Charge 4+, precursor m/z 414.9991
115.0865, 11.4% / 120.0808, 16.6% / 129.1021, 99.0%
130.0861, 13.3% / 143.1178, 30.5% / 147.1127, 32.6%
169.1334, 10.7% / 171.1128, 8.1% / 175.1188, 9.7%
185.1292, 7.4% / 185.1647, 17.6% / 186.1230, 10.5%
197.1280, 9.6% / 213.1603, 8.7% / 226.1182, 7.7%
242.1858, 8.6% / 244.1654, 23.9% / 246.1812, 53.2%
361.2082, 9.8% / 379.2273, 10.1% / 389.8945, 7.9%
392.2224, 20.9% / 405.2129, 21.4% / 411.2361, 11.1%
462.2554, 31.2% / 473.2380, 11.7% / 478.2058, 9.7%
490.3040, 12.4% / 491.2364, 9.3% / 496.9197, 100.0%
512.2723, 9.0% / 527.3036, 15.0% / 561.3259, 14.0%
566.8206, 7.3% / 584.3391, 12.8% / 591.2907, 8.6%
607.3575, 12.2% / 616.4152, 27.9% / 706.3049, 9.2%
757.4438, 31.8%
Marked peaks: 120.08 [imm(F)]; 129.10 [y1-H2O]; 130.09 [y1-NH3]; 147.11 [y1]; 186.12 [b3-H2O++]; 242.19 [b2]; 246.18 [y2]; 361.21 [y3]; 379.23 [y7++]; 389.89 [y11+++]; 411.24 [internal PQGK]; 462.26 [y4]; 490.30 [b4]; 512.27 [internal PVVTD]; 527.30 [y10-NH3++]; 561.33 [y5]; 584.34 [y11++]; 607.36 [internal PQGKPV]; 757.44 [y7]
Best candidate: IKFTPQGKPVVTDVK
Probability correct: 0.99
PTMs: none
Formula: C77H129N19O21
Calculated monoisotopic mass: 1655.9610 Da
Precursor error: +3.8 ppm
Matched intensity: 53%
Bond coverage: 8 of 14
Protein match: Small ribosomal subunit protein uS8 (rpsH, B2UQM4)
Residues: 65-79
Taxon: Akkermansia muciniphila
Neutral mass: 1655.967 Da
Order taken from the database: I1-K2, F3-T4, P5-K8, P9-V10

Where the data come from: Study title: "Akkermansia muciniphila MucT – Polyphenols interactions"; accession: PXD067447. This one is from Akkermansia muciniphila ATCC BAA-835. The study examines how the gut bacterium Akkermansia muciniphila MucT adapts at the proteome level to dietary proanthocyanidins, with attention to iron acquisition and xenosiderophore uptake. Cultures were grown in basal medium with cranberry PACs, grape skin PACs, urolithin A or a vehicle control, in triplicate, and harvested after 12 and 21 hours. Sample conditions: strain: MucT (ATCC BAA-835); material: cells; medium: basal medium; treatment: vehicle control; time: 21 h. The digest was prepared with trypsin. Precursors were fragmented using HCD; instrument: Orbitrap Exploris 480.